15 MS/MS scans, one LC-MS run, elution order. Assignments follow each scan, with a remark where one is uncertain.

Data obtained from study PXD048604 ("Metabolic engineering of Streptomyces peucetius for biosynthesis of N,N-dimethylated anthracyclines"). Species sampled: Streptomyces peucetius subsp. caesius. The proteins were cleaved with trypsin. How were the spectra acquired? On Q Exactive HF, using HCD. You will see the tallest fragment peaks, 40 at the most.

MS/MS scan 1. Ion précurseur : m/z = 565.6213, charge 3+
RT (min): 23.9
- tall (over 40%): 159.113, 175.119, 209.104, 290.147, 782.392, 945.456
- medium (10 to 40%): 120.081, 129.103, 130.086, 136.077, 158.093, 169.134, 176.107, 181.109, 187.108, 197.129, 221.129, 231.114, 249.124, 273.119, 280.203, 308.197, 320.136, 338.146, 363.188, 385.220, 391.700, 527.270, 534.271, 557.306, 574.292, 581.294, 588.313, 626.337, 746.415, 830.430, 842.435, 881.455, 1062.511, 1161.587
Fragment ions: [(209.104, "b2"), (557.306, "y5-NH3"), (320.136, "b3-H2O"), (1062.511, "y9"), (136.077, "imm. Y"), (534.271, "b5"), (129.103, "y1-H2O"), (338.146, "b3"), (181.109, "y3++"), (842.435, "y7"), (581.294, "y10++"), (1161.587, "y10"), (130.086, "y1-NH3")]
Best candidate: HAEPVVGYMHRGAE(+14.02)K - 20%; HAEPVVGYMHR(+14.02)GAEK - 15%

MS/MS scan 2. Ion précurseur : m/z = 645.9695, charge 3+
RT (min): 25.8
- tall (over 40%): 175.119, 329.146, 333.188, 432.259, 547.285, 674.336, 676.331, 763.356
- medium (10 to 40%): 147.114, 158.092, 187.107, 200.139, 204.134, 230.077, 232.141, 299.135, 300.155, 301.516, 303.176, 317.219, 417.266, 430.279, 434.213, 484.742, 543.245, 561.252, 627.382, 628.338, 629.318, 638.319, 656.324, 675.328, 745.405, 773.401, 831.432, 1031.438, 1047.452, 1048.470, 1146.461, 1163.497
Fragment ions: [(547.285, "y5"), (175.119, "y1"), (432.259, "y4"), (674.336, "b6"), (333.188, "y3"), (763.356, "y7"), (676.331, "y6"), (329.146, "int(VDGG)"), (232.141, "y2"), (656.324, "b6-H2O"), (230.077, "int(DGG)"), (1163.497, "y12"), (1048.470, "y11"), (158.092, "y1-NH3"), (543.245, "b5-H2O"), (773.401, "b7"), (1031.438, "y11-NH3"), (745.405, "a7"), (1146.461, "y12-NH3"), (561.252, "b5")]
Best candidate: KDDTTIVDGGGNSEDVTGR - 99%
Error: +2.5 ppm | Bond coverage: 11 of 18 | Specificity: one end was not made by the enzyme | Residues the ladder does not order: K1-T5, G9-N12

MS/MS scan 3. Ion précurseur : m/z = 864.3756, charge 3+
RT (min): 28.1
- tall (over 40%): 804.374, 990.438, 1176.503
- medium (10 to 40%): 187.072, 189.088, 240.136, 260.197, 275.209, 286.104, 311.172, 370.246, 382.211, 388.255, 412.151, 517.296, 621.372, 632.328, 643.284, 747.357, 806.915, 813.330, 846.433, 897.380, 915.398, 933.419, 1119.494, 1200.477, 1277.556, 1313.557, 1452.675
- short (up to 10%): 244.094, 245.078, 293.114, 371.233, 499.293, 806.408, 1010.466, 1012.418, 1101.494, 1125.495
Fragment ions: [(990.438, "y9"), (804.374, "y7"), (1176.503, "y11"), (1277.556, "y12"), (1200.477, "b12"), (517.296, "y4"), (632.328, "y5"), (187.072, "int(GE)"), (1313.557, "b13"), (189.088, "b2"), (1119.494, "y10"), (747.357, "y6"), (286.104, "b3-H2O"), (260.197, "y2"), (933.419, "y8"), (388.255, "y3"), (370.246, "y3-H2O"), (813.330, "b8"), (915.398, "y8-H2O"), (371.233, "y3-NH3"), (244.094, "int(GEG)"), (245.078, "int(DE)"), (499.293, "y4-H2O")]
Best candidate: STDGSVEHTGDNLTGEGEGDDEQIK with an M+1 precursor - 99%
Bond coverage: 14 of 24 | Residues the ladder does not order: S1-T2, D3-H8, T9-N12, I24-K25

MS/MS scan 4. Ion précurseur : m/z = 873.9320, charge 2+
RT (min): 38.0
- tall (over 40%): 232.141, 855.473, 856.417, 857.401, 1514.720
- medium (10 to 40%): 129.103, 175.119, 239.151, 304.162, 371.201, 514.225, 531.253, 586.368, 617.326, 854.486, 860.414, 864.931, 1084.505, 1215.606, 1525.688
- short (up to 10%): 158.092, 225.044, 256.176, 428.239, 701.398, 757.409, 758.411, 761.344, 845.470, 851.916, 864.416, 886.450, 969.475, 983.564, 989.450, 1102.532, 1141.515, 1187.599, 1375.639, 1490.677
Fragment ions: [(232.141, "y2"), (1514.720, "b13"), (175.119, "y1"), (531.253, "y5"), (1215.606, "b10"), (371.201, "b3"), (860.414, "y8"), (864.931, "precursor-NH3++"), (514.225, "y5-NH3"), (239.151, "b2-NH3"), (886.450, "b7"), (864.416, "precursor-H2O++"), (256.176, "b2"), (1102.532, "y10"), (158.092, "y1-NH3"), (761.344, "y7"), (1375.639, "y12"), (1490.677, "y13"), (989.450, "y9"), (758.411, "b6 isotope"), (757.409, "b6")]
Best candidate: VRDC(+57.02)LLEVTEPSDGR with an M+1 precursor - 98%
Bond coverage: 9 of 14 | Residues the ladder does not order: V1-R2, C4-L5, T9-E10, P11-D13

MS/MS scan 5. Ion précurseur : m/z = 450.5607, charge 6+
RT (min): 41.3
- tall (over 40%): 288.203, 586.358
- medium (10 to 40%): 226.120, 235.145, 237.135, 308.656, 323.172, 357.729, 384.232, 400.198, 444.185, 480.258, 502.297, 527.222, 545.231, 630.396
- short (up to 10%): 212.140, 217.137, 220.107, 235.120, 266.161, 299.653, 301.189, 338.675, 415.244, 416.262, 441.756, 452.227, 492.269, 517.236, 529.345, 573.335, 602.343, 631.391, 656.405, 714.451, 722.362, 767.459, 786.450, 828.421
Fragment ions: [(288.203, "y2"), (545.231, "b5"), (226.120, "int(PQ)"), (384.232, "y6++"), (630.396, "y5"), (400.198, "int(YVH)"), (502.297, "y4"), (323.172, "int(PPQ)"), (527.222, "b5-H2O"), (480.258, "int(DHKV)"), (237.135, "int(VH)"), (444.185, "b4"), (722.362, "y11-NH3++"), (517.236, "a5"), (235.120, "int(HP)"), (767.459, "y6"), (492.269, "y8++"), (266.161, "int(HK)")]
Best candidate: DGRDTVYVHPPQWYTDHKVDLR with an M+1 precursor - 90%
Bond coverage: 7 of 21 | Residues the ladder does not order: D1-D4, V6-Y14, T15-D16, V19-D20, L21-R22

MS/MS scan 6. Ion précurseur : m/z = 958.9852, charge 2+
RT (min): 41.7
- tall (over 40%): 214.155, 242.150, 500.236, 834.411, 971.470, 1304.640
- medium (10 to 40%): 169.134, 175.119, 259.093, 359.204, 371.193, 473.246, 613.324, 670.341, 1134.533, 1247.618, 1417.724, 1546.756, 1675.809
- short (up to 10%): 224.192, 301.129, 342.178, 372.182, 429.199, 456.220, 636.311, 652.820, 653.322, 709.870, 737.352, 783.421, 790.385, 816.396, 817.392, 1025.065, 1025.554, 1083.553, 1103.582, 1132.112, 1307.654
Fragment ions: [(834.411, "y7"), (214.155, "a2"), (1304.640, "y11"), (971.470, "y8"), (500.236, "b4"), (242.150, "b2"), (1134.533, "y9"), (670.341, "b6"), (371.193, "b3"), (1675.809, "y14"), (359.204, "y3"), (1417.724, "y12"), (175.119, "y1"), (1247.618, "y10"), (259.093, "int(EE)"), (473.246, "y4"), (1546.756, "y13"), (613.324, "b5"), (783.421, "b7"), (1083.553, "b9"), (456.220, "y4-NH3"), (817.392, "y7-NH3"), (737.352, "y6"), (429.199, "int(EEIG)"), (816.396, "y7-H2O"), (342.178, "y3-NH3"), (636.311, "y5"), (652.820, "y11++"), (301.129, "int(YH)")]
Best candidate: (+57.02)-AIEEIGLYHPTYNPSR - 75%

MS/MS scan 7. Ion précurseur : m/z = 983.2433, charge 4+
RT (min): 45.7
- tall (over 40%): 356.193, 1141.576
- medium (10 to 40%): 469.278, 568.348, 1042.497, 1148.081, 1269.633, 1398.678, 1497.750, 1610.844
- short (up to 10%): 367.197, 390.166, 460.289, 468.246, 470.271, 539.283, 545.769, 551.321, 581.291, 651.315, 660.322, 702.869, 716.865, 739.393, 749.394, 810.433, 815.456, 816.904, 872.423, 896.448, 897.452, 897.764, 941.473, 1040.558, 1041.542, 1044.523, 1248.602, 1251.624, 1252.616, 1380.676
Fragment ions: [(1148.081, "y21++"), (468.246, "y4"), (367.197, "y3"), (660.322, "b13++"), (816.904, "b16++"), (749.394, "b7-H2O"), (941.473, "y9"), (897.452, "b8 isotope"), (739.393, "y7"), (581.291, "b11++"), (716.865, "b14++"), (545.769, "b10++"), (810.433, "y8"), (896.448, "b8"), (651.315, "b6-NH3"), (539.283, "y5"), (390.166, "int(EPY)")]
Best candidate: KAYAYAVEHGATGIAEPYEVKDEHGTVVMASIATYGK with an M+3 precursor - 90%
Bond coverage: 12 of 36 | Residues the ladder does not order: K1-E8, H9-G10, T12-G13, A15-E16, P17-V28, S31-I32, Y35-K37

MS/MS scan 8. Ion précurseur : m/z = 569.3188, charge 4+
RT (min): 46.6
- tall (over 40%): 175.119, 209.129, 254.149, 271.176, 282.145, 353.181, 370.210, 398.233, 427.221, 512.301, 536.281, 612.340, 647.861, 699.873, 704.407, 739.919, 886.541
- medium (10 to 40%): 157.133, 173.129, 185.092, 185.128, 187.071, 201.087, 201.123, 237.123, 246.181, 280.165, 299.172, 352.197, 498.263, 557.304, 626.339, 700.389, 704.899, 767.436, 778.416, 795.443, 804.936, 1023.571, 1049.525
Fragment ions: [(282.145, "b2-NH3"), (647.861, "y12++"), (353.181, "b3-NH3"), (536.281, "b5-H2O"), (739.919, "y14++"), (886.541, "y8"), (612.340, "y11++"), (370.210, "b3"), (512.301, "y9++"), (271.176, "a2"), (704.407, "y13++"), (427.221, "int(PSLE)"), (246.181, "y2"), (157.133, "int(IA-CO)"), (299.172, "b2"), (173.129, "y3++"), (185.092, "int(PS)"), (795.443, "y15-H2O++"), (201.123, "int(SL)"), (185.128, "int(IA)"), (778.416, "b7-H2O"), (352.197, "b3-H2O"), (201.087, "int(EA)")]
Best candidate: (+57.02)-QIAPSLEAIAAEHGDKIQVVK - 50%

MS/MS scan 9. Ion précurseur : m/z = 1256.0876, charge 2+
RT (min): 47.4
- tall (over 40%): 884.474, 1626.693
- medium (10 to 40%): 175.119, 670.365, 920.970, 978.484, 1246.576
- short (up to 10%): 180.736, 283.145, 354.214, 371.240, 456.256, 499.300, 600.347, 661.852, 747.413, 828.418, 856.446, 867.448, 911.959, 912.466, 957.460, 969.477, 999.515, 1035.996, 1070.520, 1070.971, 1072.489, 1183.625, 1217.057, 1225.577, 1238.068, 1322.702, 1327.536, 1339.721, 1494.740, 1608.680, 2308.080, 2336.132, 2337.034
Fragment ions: [(884.474, "y7"), (1626.693, "b14"), (670.365, "y11++"), (920.970, "y16++"), (1246.576, "precursor-H2O++"), (978.484, "y17++"), (175.119, "y1"), (371.240, "y3"), (856.446, "y15++"), (354.214, "y3-NH3"), (456.256, "int(DRLA)"), (1183.625, "y10"), (912.466, "y16-H2O++ isotope"), (1035.996, "y18++"), (867.448, "y7-NH3"), (747.413, "y6"), (1608.680, "b14-H2O"), (911.959, "y16-H2O++"), (1339.721, "y11"), (1494.740, "y13-NH3"), (1327.536, "b11"), (600.347, "y5"), (1322.702, "y11-NH3"), (283.145, "a2"), (499.300, "y4"), (969.477, "y17-H2O++"), (661.852, "y11-NH3++")]
Best candidate: FYEDDESIGDRLADHFTQPVR with an M+1 precursor - 99%
Bond coverage: 12 of 20 | Residues the ladder does not order: F1-E3, S7-D10, L12-D14, P19-V20

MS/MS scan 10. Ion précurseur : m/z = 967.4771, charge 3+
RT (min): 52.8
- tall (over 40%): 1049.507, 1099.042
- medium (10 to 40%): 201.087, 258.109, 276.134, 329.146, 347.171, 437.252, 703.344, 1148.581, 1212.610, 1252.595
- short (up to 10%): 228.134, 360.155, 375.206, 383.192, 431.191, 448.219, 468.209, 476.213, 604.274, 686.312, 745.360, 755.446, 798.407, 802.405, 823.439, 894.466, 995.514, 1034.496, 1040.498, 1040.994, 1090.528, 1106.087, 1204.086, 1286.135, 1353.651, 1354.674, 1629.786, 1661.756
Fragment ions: [(1049.507, "y18++"), (1099.042, "y19++"), (1148.581, "y20++"), (437.252, "y3"), (258.109, "b3"), (1212.610, "y21++"), (329.146, "b4"), (1252.595, "y11"), (276.134, "int(FQ)"), (703.344, "b7"), (347.171, "int(AFQ)"), (201.087, "int(EA)"), (476.213, "b5"), (1040.994, "y18-NH3++"), (1353.651, "y12"), (448.219, "a5"), (995.514, "y9"), (604.274, "b6"), (1204.086, "y21-NH3++"), (375.206, "int(FQV)"), (823.439, "y7"), (1286.135, "y22++"), (894.466, "y8"), (686.312, "b7-NH3"), (802.405, "b8"), (745.360, "int(PSQRFE)"), (1090.528, "y19-NH3++"), (1040.498, "y18-H2O++"), (1629.786, "y14"), (228.134, "int(QV)")]
Best candidate: AGEAFQVVPSQRFETPC(+57.02)TASALDVYR with an M+1 precursor - 99%
Bond coverage: 13 of 25 | Residues the ladder does not order: A1-E3, P9-R12, F13-E14, P16-C17, S20-D23, V24-R26

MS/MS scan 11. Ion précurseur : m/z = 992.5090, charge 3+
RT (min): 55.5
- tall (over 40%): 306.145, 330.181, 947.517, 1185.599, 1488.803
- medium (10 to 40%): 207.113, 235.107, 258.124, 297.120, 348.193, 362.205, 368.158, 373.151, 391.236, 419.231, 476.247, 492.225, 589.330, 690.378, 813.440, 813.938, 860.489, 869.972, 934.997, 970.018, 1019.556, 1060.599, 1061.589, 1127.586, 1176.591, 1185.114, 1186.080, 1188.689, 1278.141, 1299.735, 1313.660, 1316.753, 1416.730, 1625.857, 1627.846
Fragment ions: [(330.181, "b3-H2O"), (947.517, "y9"), (1488.803, "y14"), (306.145, "int(SFA)"), (348.193, "b3"), (1185.114, "y22++"), (690.378, "y6"), (476.247, "y4"), (1625.857, "y15"), (235.107, "int(SF)"), (1060.599, "y10"), (813.938, "y15++ isotope"), (207.113, "int(SF-CO)"), (1127.586, "y21++"), (1316.753, "y12"), (419.231, "b4"), (970.018, "y18++"), (1278.141, "y23++"), (813.440, "y15++"), (860.489, "y8"), (258.124, "int(AW)"), (362.205, "y3"), (1313.660, "y24++"), (589.330, "y5"), (391.236, "a4"), (1299.735, "y12-NH3"), (1019.556, "y19++"), (492.225, "int(SFAW)"), (869.972, "y16++"), (1188.689, "y11"), (1176.591, "y22-NH3++"), (373.151, "int(AWD)")]
Best candidate: ISFAWDSEVAEIHGDQKLSGLTLNNTK with an M+2 precursor - 99%
Bond coverage: 18 of 26 | Residues the ladder does not order: I1-F3, S7-E8, A10-E11, G14-D15, G20-L21, N25-K27

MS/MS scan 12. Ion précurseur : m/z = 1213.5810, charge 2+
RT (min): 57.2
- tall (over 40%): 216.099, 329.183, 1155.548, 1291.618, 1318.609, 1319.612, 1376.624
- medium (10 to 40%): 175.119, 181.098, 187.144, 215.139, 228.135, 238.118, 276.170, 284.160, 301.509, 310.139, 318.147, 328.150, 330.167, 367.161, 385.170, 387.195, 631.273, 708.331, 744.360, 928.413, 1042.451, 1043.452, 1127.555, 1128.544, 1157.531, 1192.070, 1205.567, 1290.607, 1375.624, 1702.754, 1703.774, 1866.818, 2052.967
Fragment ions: [(1319.612, "b11 isotope"), (1318.609, "b11"), (329.183, "y3-H2O"), (1376.624, "b12 isotope"), (1291.618, "a11 isotope"), (1155.548, "b10"), (1375.624, "b12"), (1290.607, "a11"), (215.139, "y2-H2O"), (1042.451, "b9"), (330.167, "y3-NH3"), (328.150, "int(PTE)"), (310.139, "int(PTE-H2O)"), (708.331, "b6"), (1702.754, "b15"), (387.195, "b3"), (928.413, "b8"), (385.170, "int(GPTE)")]
Best candidate: RTEGTYGYNLYGPTEYTINTL - 90%
Error: +1.5 ppm | Bond coverage: 8 of 20 | Specificity: one end was not made by the enzyme | Residues the ladder does not order: R1-E3, G4-Y6, G7-Y8, P13-E15, Y16-L21

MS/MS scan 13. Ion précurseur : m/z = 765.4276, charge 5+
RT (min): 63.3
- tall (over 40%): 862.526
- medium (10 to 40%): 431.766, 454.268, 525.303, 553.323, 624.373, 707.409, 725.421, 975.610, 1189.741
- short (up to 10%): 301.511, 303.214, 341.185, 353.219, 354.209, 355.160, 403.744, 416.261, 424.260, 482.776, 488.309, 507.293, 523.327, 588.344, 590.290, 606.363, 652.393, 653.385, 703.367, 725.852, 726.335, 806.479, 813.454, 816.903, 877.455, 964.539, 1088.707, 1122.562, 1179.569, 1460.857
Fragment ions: [(862.526, "y7"), (975.610, "y8"), (707.409, "b8-H2O"), (1189.741, "y10"), (431.766, "y7++"), (454.268, "b5"), (624.373, "b7"), (553.323, "y4"), (525.303, "b6"), (725.421, "b8"), (1088.707, "y9"), (652.393, "y5"), (806.479, "b9-H2O"), (507.293, "b6-H2O"), (341.185, "b4"), (353.219, "int(PAAL)"), (606.363, "b7-H2O"), (523.327, "int(PAALAV)"), (1460.857, "y13"), (488.309, "y8++"), (964.539, "b11-H2O"), (416.261, "y3")]
Best candidate: TPAALAVTVTGTPAAARPVAADSDGVGDVTLLPIVHQLR with an M+2 precursor - 90%
Bond coverage: 13 of 38 | Residues the ladder does not order: T1-A4, V9-V26, G27-V29, P33-I34, Q37-R39

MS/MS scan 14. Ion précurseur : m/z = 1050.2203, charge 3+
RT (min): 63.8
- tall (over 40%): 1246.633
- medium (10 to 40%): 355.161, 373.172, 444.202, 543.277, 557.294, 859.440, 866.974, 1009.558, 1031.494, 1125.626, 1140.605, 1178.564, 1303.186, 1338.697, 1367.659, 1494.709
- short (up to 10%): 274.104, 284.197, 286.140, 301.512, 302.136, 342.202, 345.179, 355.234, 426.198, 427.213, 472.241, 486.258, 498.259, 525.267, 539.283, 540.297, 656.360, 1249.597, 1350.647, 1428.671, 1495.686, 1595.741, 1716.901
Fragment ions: [(1246.633, "y23++"), (1125.626, "y10"), (373.172, "b4"), (1009.558, "y19++"), (1140.605, "y21++"), (1338.697, "y25++"), (1303.186, "y24++"), (543.277, "b6"), (866.974, "y16++"), (355.161, "b4-H2O"), (472.241, "b5"), (284.197, "int(VAL)"), (274.104, "int(ASD)"), (345.179, "a4"), (302.136, "int(SDV)"), (286.140, "int(DVA)"), (656.360, "b7"), (525.267, "b6-H2O")]
Best candidate: VASDVALPDFDATLPAAPRDPVALQELAER with an M+1 precursor - 90%
Bond coverage: 8 of 29 | Residues the ladder does not order: V1-D4, P8-D9, F10-D11, A12-L14, P15-D20, P21-R30

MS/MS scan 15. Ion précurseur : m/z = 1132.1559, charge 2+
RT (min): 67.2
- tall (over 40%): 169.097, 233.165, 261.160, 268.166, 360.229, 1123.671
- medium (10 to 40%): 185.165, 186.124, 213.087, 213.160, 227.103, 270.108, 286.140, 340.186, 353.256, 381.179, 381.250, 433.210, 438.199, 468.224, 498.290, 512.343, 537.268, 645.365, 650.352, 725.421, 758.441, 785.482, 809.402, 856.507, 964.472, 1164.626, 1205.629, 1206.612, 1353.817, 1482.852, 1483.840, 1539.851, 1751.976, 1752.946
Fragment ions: [(261.160, "b2"), (1123.671, "b11-H2O"), (268.166, "int(PAV)"), (233.165, "a2"), (360.229, "b3"), (512.343, "y5"), (645.365, "b6"), (270.108, "int(GPD)"), (1751.976, "b17"), (381.250, "int(PAVL)"), (1353.817, "b13"), (286.140, "int(LDG)"), (758.441, "b7"), (1482.852, "b14"), (381.179, "int(PDPA)"), (1539.851, "b15")]
Best candidate: FIVLDGLGKPTVLEGPDPAVLL - 90%
Error: +4.3 ppm | Bond coverage: 8 of 21 | Specificity: one end was not made by the enzyme | Residues the ladder does not order: F1-I2, L4-G6, G8-L13, P16-D17, P18-L22